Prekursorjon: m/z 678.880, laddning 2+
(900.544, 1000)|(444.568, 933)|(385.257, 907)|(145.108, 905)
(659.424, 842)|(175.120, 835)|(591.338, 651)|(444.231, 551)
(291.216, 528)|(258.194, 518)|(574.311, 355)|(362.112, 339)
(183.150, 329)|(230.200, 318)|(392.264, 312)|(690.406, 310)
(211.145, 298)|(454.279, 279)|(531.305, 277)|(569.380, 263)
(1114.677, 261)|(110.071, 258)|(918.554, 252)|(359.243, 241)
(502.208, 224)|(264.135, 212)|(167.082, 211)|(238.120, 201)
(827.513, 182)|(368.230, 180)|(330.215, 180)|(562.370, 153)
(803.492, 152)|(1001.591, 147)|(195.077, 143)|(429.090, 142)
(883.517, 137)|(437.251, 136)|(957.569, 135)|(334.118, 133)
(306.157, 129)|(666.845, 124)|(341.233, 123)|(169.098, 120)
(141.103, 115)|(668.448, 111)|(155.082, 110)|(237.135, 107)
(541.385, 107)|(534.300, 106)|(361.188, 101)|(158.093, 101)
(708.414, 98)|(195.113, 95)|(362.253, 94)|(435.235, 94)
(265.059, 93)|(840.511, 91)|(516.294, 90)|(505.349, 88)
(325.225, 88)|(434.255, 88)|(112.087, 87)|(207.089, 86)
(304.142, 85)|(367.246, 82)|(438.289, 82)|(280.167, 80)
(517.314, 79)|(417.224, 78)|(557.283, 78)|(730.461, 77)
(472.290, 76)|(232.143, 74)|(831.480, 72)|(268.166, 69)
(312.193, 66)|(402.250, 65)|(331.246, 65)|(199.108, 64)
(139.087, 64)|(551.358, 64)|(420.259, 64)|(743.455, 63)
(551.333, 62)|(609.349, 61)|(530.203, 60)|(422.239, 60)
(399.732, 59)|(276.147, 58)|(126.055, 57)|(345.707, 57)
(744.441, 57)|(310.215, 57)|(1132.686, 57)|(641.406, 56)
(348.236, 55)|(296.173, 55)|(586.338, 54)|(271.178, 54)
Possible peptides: {"[iTRAQ4plex]-LTPIVHS[Phospho]PLR": 0.99}
Modifications: an iTRAQ 4-plex tag on the N-terminus and phosphorylation on S7
Elemental formula: C56[13C]3H102N16[15N]O17P
Bonds covered: 6 of 9
Taxon: Homo sapiens
Stretches of unproven order: P3-I4, H6-S7, P8-L9
Peak assignments:
| m/z | ion |
|---|---|
| 900.544 | y8-H3PO4 |
| 385.257 | y3 |
| 145.108 | intact tag |
| 175.120 | y1 |
| 591.338 | y5-H3PO4 |
| 258.194 | b1 |
| 230.200 | a1 |
| 690.406 | y6-H3PO4 |
| 454.279 | y4-H3PO4 |
| 569.380 | b4 |
| 110.071 | immonium H |
| 359.243 | b2 |
| 368.230 | y3-NH3 |
| 803.492 | y7-H3PO4 |
| 1001.591 | y9-H3PO4 |
| 341.233 | b2-H2O |
| 668.448 | b5 |
| 541.385 | a4 |
| 158.093 | y1-NH3 |
| 112.087 | immonium R-NH3 |
| 367.246 | y3-H2O |
| 438.289 | b3-H2O |
| 312.193 | internal TPI |
| 402.250 | y7-H3PO4(2+) |
| 331.246 | a2 |
| 345.707 | y6-H3PO4(2+) |
| 310.215 | internal PIV |
| 296.173 | y5-H3PO4(2+) |
| 271.178 | y2-NH3 |

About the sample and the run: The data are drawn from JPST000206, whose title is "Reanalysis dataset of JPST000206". The specimen is from Homo sapiens. IMAC phosphopeptide enrichment, iTRAQ labelling (metastatic 116/117, parent 114/115), SCX fractionation, reversed-phase LC-MS/MS on LTQ Orbitrap Velos with HCD or CID fragmentation. Sample details: strain: HCT116; material: cells; extract: IMAC phosphopeptide enrichment; itraq mix: metastatic clone (116, 117) and non-metastatic parent clone (114, 115). The protease here was trypsin. Data acquired on LTQ Orbitrap Velos.